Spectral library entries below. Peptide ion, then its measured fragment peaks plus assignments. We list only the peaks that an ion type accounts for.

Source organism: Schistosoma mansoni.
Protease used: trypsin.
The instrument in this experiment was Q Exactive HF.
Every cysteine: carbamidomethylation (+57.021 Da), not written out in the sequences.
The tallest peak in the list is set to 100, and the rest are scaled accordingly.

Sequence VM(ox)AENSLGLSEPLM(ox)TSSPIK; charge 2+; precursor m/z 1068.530
147.11 8 y1+
247.11 30 b2+
318.15 12 b3+
348.12 8 int. M(ox)AE
357.25 9 y3+
383.19 6 b4-CH4SO+
444.28 10 y4+
447.19 13 b4+
632.36 12 y6+
715.40 11 y7-CH4SO+
925.53 86 y9-CH4SO+
989.53 70 y9+
1118.57 12 y10+
1141.60 26 y11-CH4SO+
1205.61 47 y11+
1254.69 13 y12-CH4SO+
1311.71 100 y13-CH4SO+
1318.69 11 y12+
1375.70 46 y13+
Confidence in the match: 99%

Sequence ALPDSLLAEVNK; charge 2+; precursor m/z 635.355
129.10 35 y1-H2O+
130.09 12 y1-NH3+
147.11 17 y1+
157.13 65 a2+
173.13 3 int. SL-CO
185.09 27 int. PD-CO
185.13 17 b2+
201.09 4 int. AE
201.12 8 int. SL
213.09 51 int. PD
244.13 11 y2-NH3+
261.16 34 y2+
282.11 15 int. PDS-H2O
300.12 46 int. PDS
300.15 4 int. AEV
314.17 13 int. LAE
314.21 7 int. SLL
316.15 4 int. DSL
360.22 19 y3+
385.24 3 int. SLLA
413.20 23 int. LPDS
471.26 4 y4-H2O+
489.27 24 y4+
526.29 6 int. PDSLL
560.30 69 y5+
569.33 7 a6+
579.31 6 b6-H2O+
597.32 14 b6+
656.36 5 y6-NH3+
673.39 84 y6+
786.47 27 y7+
873.50 100 y8+
970.52 8 y9-H2O+
988.53 88 y9+
1085.58 66 y10+
Confidence in the match: 99%

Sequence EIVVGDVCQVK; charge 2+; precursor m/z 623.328
86.10 12 immonium L/I
101.07 1 immonium Q
102.06 3 a1+
129.10 3 y1-H2O+
130.09 3 y1-NH3+
133.04 2 immonium C(cam)
147.11 4 y1+
171.15 12 int. VV-CO
199.14 4 int. VV
215.14 74 a2+
225.12 9 b2-H2O+
243.13 42 b2+
246.18 4 y2+
260.11 2 int. VC
272.12 6 int. VGD
289.10 9 int. CQ
324.19 13 b3-H2O+
342.20 10 b3+
356.23 3 y3-H2O+
357.21 4 y3-NH3+
371.19 3 int. VVGD
374.24 4 y3+
388.16 8 int. VCQ
432.15 5 int. GDVC
487.23 3 int. VCQV
517.24 2 y4-NH3+
534.27 17 y4+
633.34 31 y5+
730.35 1 y6-H2O+
748.36 10 y6+
805.39 100 y7+
887.43 1 y8-NH3+
904.45 62 y8+
1003.52 37 y9+
Confidence in the match: 99%

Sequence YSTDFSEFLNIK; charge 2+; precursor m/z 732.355
120.08 29 immonium F
129.10 12 y1-H2O+
130.09 8 y1-NH3+
136.08 100 immonium Y
147.11 16 y1+
171.08 5 int. ST-H2O
189.09 3 int. ST
199.07 5 int. TD-H2O
200.14 13 int. LN-CO
217.08 9 int. TD
223.11 36 a2+
228.13 12 int. LN
233.09 12 b2-H2O+
251.10 13 b2+
260.20 9 y2+
286.10 4 int. STD-H2O
304.11 5 int. STD
334.14 5 b3-H2O+
341.22 3 int. LNI
346.14 9 int. TDF-H2O
357.21 4 y3-NH3+
364.15 10 int. TDF
374.24 23 y3+
375.20 4 int. FLN
477.23 4 int. SEFL
487.32 17 y4+
634.39 17 y5+
763.43 19 y6+
850.46 37 y7+
997.54 25 y8+
1112.56 9 y9+
1213.61 19 y10+
Confidence in the match: 99%

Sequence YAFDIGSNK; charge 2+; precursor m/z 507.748
84.08 30 immonium K-NH3
86.10 100 immonium L/I
87.06 8 immonium N
120.08 20 immonium F
129.10 27 y1-H2O+
130.09 20 y1-NH3+
136.08 79 immonium Y
147.11 45 y1+
207.11 25 a2+
235.11 6 b2+
244.13 6 y2-NH3+
405.21 10 y4+
518.29 13 y5+
633.32 5 y6+
780.39 13 y7+
Confidence in the match: 99%

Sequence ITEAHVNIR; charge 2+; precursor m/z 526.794
110.07 86 immonium H
112.09 9 immonium R-NH3
175.12 100 y1+
187.14 12 a2+
197.13 18 b2-H2O+
215.14 11 b2+
470.26 13 y8++
501.31 72 y4+
638.37 75 y5+
709.41 54 y6+
838.46 53 y7+
939.50 37 y8+
Confidence in the match: 99%